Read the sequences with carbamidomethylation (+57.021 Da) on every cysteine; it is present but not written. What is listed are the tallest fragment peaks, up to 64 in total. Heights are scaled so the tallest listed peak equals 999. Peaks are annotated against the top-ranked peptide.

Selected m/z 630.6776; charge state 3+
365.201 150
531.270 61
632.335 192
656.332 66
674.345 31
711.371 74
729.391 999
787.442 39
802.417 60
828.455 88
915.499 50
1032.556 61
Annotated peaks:
y5	632.34
y6 +P	729.39
y6^2	365.20
y7 +V	828.46
y9 +GF	1032.56
b6	674.35
b7 +L	787.44
b9 +AG	915.50
y6-H2O	711.37
b6-H2O	656.33
Putative IDs:
1. EGINIFLAGFVPTENLR, good, 90%
Theoretical neutral mass: 1889.0047 Da | Precursor error: +3.3 ppm | Cleavages seen: 7 of 16 | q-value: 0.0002 | Protein match: ABC transporter E family member 2 (ABCE2, Q8LPJ4) | Measured neutral mass: 1889.011 Da | Residues the ladder does not order: E1-F6, T13-R17

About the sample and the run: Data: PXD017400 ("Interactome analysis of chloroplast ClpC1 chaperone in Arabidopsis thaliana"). Material from Arabidopsis thaliana was analysed. Proteolysis: trypsin. Acquired on Q Exactive.